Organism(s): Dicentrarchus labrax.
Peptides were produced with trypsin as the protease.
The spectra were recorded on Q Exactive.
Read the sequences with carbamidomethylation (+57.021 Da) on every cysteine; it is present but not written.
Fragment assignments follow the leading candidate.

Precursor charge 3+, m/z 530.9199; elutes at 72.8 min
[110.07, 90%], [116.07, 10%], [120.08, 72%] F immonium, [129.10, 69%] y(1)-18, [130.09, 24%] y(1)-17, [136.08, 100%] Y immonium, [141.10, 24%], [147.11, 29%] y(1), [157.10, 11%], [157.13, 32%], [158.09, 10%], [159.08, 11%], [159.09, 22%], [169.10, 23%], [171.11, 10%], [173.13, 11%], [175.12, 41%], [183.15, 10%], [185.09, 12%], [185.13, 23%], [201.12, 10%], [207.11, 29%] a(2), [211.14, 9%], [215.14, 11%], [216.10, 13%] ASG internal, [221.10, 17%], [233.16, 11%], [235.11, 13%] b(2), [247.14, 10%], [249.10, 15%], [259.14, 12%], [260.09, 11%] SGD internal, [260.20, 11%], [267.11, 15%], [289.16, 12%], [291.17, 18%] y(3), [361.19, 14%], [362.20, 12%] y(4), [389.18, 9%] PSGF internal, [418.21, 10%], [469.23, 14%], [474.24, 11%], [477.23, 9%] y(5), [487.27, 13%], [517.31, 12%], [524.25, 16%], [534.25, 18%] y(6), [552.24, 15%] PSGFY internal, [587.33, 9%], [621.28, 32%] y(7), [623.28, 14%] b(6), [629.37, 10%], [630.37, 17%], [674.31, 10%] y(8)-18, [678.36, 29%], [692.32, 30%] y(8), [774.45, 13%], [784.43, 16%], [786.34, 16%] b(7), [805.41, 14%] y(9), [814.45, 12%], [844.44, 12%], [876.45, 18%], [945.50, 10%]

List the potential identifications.
YAPSGFYIASGDASGK (prob. 0.99)